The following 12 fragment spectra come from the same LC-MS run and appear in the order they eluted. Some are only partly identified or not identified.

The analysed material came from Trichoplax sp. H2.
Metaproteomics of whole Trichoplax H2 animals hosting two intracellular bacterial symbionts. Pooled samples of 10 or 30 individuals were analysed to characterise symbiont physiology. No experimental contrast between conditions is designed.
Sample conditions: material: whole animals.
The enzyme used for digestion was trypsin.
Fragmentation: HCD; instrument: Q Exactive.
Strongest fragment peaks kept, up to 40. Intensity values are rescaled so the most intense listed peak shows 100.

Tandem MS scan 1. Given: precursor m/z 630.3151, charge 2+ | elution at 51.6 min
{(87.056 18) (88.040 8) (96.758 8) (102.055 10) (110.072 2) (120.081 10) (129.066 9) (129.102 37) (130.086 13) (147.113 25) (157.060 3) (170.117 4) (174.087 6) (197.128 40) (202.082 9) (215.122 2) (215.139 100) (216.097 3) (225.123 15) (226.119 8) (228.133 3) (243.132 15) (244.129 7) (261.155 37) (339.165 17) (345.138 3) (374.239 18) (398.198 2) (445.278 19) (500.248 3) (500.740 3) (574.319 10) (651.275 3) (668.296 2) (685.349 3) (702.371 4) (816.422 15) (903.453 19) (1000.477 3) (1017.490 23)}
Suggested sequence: EINSNQEALNK, almost certain, 99%
Matched peaks: 87.056 (immonium N), 102.055 (a1), 129.102 (y1-18), 130.086 (y1-17), 147.113 (y1), 174.087 (int NS-28), 202.082 (int NS), 215.139 (a2), 225.123 (b2-18), 228.133 (int IN), 243.132 (b2), 244.129 (y2-17), 261.155 (y2), 339.165 (b3-18), 374.239 (y3), 445.278 (y4), 500.248 (y9-18^2), 500.740 (y9-17^2), 574.319 (y5), 668.296 (b6-18), 685.349 (y6-17), 702.371 (y6), 816.422 (y7), 903.453 (y8), 1000.477 (y9-17), 1017.490 (y9)

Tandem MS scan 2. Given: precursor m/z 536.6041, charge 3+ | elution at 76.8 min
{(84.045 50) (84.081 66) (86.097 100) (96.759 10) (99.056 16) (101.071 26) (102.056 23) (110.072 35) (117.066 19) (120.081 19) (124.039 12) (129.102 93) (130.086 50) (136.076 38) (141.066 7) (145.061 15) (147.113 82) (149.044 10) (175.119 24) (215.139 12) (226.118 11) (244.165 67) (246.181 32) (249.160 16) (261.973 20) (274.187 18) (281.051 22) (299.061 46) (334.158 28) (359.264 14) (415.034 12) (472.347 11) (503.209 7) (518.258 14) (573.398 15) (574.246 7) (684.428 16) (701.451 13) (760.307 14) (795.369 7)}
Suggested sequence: GSDKDAEGM[Oxidation]QTLLVK, almost certain, 99%
Matched peaks: 84.045 (immonium E-18), 84.081 (immonium K-17), 86.097 (immonium L/I), 101.071 (immonium Q), 102.056 (immonium E), 117.066 (a2), 129.102 (y1-18), 130.086 (y1-17), 145.061 (b2), 147.113 (y1), 246.181 (y2), 359.264 (y3), 472.347 (y4), 503.209 (b5), 573.398 (y5), 574.246 (b6), 684.428 (y6-17), 701.451 (y6), 760.307 (b8)

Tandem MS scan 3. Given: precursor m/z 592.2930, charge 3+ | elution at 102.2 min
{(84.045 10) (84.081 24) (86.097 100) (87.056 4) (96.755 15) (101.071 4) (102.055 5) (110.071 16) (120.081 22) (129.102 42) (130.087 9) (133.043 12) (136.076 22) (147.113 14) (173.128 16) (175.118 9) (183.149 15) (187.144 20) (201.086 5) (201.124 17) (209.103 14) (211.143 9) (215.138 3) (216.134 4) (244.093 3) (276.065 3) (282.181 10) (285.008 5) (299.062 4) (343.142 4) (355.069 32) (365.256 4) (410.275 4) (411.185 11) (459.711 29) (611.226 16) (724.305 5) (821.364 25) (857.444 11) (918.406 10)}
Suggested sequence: ISC[Carbamidomethyl]SKPLAPPLGSC[Carbamidomethyl]C[Carbamidomethyl]K, highly likely, 90%
Matched peaks: 84.081 (immonium K-17), 86.097 (immonium L/I), 129.102 (y1-18), 130.087 (y1-17), 133.043 (immonium C(cam)), 147.113 (y1), 173.128 (a2), 183.149 (int PL-28), 201.124 (b2), 211.143 (int PL), 216.134 (int SK), 282.181 (int PLA), 343.142 (b3-18), 410.275 (int KPLA), 411.185 (y7^2), 459.711 (y8^2), 611.226 (y5), 724.305 (y6), 821.364 (y7)

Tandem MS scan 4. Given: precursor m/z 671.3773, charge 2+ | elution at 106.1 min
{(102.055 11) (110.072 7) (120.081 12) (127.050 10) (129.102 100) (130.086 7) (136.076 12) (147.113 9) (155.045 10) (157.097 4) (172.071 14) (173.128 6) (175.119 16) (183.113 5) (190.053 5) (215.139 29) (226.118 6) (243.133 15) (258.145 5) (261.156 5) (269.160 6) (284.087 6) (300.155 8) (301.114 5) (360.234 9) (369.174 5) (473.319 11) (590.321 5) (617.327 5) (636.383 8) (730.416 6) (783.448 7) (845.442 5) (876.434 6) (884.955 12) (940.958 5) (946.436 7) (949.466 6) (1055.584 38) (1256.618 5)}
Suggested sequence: GTKPLDLGNGITR, highly likely, 90%
Matched peaks: 175.119 (y1), 269.160 (b3-18), 617.327 (y6), 730.416 (y7), 845.442 (y8), 1055.584 (y10)
Likely co-fragmented peptide: IEGVNNKNETEFYLGKR (3+), giving 243.133 (b2), 300.155 (b3), 360.234 (y3), 473.319 (y4), 636.383 (y5), 783.448 (y6), 1256.618 (y10)

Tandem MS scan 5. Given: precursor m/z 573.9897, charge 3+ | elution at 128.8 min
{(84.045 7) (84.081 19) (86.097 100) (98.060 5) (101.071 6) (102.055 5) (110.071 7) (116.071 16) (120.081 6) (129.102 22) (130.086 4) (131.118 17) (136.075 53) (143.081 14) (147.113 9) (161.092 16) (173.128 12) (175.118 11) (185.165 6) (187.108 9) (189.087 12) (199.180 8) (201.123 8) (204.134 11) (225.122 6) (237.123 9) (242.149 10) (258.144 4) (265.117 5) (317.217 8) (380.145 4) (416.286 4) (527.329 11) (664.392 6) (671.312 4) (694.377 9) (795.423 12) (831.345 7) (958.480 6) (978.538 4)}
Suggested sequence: LQGSGVTVNSLHPGVVR, highly likely, 90%
Matched peaks: 84.045 (immonium Q-17), 86.097 (immonium L/I), 101.071 (immonium Q), 110.071 (immonium H), 175.118 (y1), 225.122 (b2-17), 242.149 (b2), 258.144 (int GVT), 527.329 (y5), 664.392 (y6), 795.423 (y16-17^2), 978.538 (y9)
Likely co-fragmented peptide: STYTYDVIGK (2+), giving 147.113 (y1), 189.087 (b2), 204.134 (y2), 317.217 (y3), 416.286 (y4), 694.377 (y6), 958.480 (y8)

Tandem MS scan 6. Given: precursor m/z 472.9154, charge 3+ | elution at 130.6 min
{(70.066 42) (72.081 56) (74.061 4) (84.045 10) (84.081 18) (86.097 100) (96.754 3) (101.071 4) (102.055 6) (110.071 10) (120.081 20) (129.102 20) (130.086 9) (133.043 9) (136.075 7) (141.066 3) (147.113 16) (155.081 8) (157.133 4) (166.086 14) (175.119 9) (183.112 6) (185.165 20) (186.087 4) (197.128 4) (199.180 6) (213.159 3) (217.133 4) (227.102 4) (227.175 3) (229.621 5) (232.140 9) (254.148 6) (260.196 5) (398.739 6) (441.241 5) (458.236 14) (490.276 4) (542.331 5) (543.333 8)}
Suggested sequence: IKLFAPEC[Carbamidomethyl]PEGR, highly likely, 90%
Matched peaks: 70.066 (immonium P), 84.045 (immonium E-18), 84.081 (immonium K-17), 86.097 (immonium L/I), 102.055 (immonium E), 120.081 (immonium F), 133.043 (immonium C(cam)), 175.119 (y1), 227.102 (int PE), 229.621 (y4^2), 232.140 (y2), 458.236 (y4)

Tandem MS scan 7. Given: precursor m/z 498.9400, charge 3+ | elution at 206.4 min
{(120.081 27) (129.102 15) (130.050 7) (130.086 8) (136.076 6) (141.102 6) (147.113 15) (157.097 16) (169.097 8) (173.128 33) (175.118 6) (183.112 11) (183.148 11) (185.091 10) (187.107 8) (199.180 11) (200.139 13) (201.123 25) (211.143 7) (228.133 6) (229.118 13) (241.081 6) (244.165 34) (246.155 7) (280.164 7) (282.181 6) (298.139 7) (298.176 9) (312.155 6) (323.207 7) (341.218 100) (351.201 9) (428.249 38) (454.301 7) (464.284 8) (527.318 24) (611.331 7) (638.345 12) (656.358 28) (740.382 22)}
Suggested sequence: APLSIEEVEVSPPK, almost certain, 99%
Matched peaks: 129.102 (y1-18), 130.086 (y1-17), 141.102 (a2), 147.113 (y1), 157.097 (int SP-28), 169.097 (b2), 173.128 (int LS-28), 183.112 (int LS-18), 183.148 (int PL-28), 185.091 (int SP), 187.107 (int VS), 201.123 (int LS), 211.143 (int PL), 229.118 (int EV), 244.165 (y2), 280.164 (int PLS-18), 282.181 (b3), 298.176 (int PLS), 323.207 (y3-18), 341.218 (y3), 351.201 (b4-18), 428.249 (y4), 464.284 (b5-18), 527.318 (y5), 638.345 (y6-18), 656.358 (y6), 740.382 (b7)

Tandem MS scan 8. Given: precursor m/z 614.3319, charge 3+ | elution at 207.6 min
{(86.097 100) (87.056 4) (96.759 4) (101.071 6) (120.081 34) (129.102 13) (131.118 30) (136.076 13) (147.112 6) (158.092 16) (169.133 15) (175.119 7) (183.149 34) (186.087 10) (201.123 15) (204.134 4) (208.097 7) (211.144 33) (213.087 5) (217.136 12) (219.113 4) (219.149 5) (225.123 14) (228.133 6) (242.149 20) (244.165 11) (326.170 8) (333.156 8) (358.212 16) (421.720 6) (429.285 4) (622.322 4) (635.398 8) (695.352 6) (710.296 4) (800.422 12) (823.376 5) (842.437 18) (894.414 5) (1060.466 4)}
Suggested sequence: LQPLFVSVDPERDTPK, highly likely, 90%
Matched peaks: 86.097 (immonium L/I), 101.071 (immonium Q), 120.081 (immonium F), 129.102 (y1-18), 147.112 (y1), 183.149 (int PL-28), 211.144 (int PL), 213.087 (int DP), 225.123 (b2-17), 242.149 (b2), 244.165 (y2), 358.212 (int PLF), 421.720 (y7^2), 695.352 (y12^2), 800.422 (y14^2), 842.437 (y7)

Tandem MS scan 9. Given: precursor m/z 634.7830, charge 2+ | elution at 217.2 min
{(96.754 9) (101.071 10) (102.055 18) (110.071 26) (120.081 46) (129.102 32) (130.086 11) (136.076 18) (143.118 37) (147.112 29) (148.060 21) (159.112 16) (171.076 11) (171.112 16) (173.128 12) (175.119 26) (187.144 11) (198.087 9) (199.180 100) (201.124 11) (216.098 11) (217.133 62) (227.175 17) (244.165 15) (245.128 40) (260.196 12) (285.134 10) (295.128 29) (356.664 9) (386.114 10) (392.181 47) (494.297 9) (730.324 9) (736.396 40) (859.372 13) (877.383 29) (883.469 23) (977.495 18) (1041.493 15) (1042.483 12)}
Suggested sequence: HFNFTTEPFE, highly likely, 90%
Matched peaks: 102.055 (immonium E), 110.071 (immonium H), 120.081 (immonium F), 148.060 (y1), 285.134 (b2), 295.128 (y2), 392.181 (y3), 730.324 (b6-18), 859.372 (b7-18), 877.383 (b7)

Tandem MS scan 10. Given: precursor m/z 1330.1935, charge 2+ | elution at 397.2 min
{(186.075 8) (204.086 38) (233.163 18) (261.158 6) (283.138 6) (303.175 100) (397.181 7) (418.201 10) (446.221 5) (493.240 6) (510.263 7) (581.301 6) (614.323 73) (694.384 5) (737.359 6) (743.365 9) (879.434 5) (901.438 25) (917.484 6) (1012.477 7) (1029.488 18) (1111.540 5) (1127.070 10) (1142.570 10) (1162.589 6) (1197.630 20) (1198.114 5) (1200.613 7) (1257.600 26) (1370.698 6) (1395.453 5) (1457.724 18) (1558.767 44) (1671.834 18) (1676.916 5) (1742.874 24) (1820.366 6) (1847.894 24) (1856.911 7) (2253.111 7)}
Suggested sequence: FIFPANNLAITSIDIQSAEPVDQR, almost certain, 99%
Matched peaks: 233.163 (a2), 261.158 (b2), 283.138 (int PAN), 303.175 (y2), 397.181 (int PANN), 418.201 (y3), 510.263 (int PANNL), 581.301 (int PANNLA), 614.323 (y5), 743.365 (y6), 901.438 (y8), 917.484 (b8), 1012.477 (y9-17), 1029.488 (y9), 1142.570 (y10), 1257.600 (y11), 1370.698 (y12), 1457.724 (y13), 1558.767 (y14), 1671.834 (y15), 1742.874 (y16)

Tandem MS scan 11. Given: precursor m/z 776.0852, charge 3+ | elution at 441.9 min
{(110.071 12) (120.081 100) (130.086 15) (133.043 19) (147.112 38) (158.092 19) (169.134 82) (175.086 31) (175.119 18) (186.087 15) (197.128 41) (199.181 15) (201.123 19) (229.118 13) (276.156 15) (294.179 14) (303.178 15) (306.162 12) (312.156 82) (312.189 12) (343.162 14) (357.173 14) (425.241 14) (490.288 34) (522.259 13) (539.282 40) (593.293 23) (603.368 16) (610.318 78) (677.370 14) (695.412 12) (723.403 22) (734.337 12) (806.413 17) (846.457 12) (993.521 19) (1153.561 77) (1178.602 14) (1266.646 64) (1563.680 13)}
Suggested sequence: [Gln->pyro-Glu]-QIIPVDLNAILC[Carbamidomethyl]FNELTLEK, highly likely, 90%
Matched peaks: 120.081 (immonium F), 130.086 (y1-17), 133.043 (immonium C(cam)), 147.112 (y1), 197.128 (a2), 276.156 (y2), 312.156 (int PVD), 343.162 (int DLN), 425.241 (int IPVD), 490.288 (y4), 539.282 (int PVDLN), 603.368 (y5), 610.318 (int PVDLNA), 846.457 (y7), 993.521 (y8), 1153.561 (y9), 1266.646 (y10)

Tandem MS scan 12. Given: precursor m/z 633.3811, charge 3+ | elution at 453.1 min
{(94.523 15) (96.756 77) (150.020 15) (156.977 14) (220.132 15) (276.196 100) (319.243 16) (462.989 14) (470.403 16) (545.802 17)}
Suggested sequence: KLPVISVAEETVIKIMK, about even, 60%; something unlisted, about even, 40%
Matched peaks: 276.196 (b5^2), 545.802 (y9^2)